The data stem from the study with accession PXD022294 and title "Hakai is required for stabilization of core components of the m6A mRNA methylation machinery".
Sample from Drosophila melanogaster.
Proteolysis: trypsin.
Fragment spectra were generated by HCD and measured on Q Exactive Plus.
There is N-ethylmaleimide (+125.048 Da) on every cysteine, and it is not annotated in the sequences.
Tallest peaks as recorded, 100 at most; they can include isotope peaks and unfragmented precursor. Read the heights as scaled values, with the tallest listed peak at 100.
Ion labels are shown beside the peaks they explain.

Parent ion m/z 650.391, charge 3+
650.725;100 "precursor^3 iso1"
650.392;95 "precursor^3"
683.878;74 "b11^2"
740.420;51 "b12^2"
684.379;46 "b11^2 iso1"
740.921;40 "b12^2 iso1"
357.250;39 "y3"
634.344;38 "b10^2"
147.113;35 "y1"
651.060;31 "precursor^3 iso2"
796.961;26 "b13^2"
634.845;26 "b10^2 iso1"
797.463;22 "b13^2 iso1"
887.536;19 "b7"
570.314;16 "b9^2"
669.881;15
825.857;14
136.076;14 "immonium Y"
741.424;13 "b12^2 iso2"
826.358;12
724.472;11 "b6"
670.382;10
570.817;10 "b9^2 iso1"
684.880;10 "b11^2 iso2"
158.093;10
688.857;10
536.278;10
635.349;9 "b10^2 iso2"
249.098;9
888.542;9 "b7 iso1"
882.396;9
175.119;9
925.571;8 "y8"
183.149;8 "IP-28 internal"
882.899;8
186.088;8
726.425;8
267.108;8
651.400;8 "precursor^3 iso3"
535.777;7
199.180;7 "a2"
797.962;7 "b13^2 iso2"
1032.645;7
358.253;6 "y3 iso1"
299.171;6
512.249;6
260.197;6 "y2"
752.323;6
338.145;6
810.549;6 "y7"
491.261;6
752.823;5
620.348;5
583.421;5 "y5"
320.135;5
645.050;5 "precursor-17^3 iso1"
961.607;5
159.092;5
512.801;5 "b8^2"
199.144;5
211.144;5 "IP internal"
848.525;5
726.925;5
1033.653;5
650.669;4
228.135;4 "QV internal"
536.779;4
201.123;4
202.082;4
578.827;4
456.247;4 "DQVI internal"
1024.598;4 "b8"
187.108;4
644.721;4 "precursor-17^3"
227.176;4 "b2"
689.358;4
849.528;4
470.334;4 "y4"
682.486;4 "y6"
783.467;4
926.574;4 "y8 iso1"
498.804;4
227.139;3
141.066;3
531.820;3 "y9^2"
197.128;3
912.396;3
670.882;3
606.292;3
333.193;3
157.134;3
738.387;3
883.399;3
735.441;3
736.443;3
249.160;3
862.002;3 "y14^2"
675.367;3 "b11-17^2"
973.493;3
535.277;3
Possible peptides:
1. LIDRLIYHDQVIIPLK 0.99
Modified residues: none
Formula: C92H153N23O23
Theoretical neutral mass: 1948.1510 Da
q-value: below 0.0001
Organism: Drosophila melanogaster
Measured neutral mass: 1948.151 Da
Order taken from the database: D3-I6